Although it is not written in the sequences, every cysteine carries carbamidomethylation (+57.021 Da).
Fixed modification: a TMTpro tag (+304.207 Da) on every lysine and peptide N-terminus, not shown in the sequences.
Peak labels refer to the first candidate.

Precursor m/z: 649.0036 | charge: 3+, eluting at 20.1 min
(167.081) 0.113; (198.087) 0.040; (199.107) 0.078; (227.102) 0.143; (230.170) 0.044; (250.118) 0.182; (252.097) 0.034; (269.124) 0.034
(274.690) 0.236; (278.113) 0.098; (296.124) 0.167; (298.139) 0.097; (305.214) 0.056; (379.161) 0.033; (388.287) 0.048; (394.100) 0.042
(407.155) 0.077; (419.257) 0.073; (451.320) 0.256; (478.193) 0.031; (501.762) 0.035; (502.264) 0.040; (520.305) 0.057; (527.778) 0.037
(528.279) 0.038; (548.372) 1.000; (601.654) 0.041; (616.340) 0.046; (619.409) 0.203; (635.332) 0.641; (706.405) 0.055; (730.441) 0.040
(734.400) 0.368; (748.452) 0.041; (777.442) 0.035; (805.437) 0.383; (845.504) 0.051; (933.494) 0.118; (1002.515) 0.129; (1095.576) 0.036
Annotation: {"y1": 451.32, "y2": 548.37, "y2++": 274.69, "y3": 619.41, "y4": 748.45, "y5": 845.50, "b1": 419.26, "b2": 520.31, "b3": 635.33, "b4": 734.40, "b5": 805.44, "b6": 933.49, "y4-H2O": 730.44, "b7-H3PO4": 1002.52, "a4": 706.41, "a5": 777.44, "precursor-H3PO4+++": 616.34, "int(PE-CO)": 199.11, "int(PE)": 227.10, "int(PEA)": 298.14, "int(S[Phospho]PE)": 394.10, "whole tag": 305.21}
Proposed sequence: NTDVAQS[Phospho]PEAPK, probability 0.99
Modifications: phosphorylation on S7
Molecular formula: C68[13C]14H136N17[15N]4O30P
Theoretical neutral mass: 1943.9851 Da
Explained intensity: 79%
Source protein: Ribosome-binding protein 1 (RRBP1, Q9P2E9)
Location: 609-620
Taxon: Homo sapiens
Observed mass: 1943.989 Da
Order not fixed by the main ion series: none

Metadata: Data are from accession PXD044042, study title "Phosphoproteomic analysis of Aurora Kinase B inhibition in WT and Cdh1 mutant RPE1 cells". This one is from Homo sapiens. Recorded for this sample: strain: RPE1; material: cells; tmt mix: wild type and Cdh1 mutant, barasertib and untreated. Enzyme: trypsin. Instrument = Orbitrap Eclipse; fragmentation = HCD.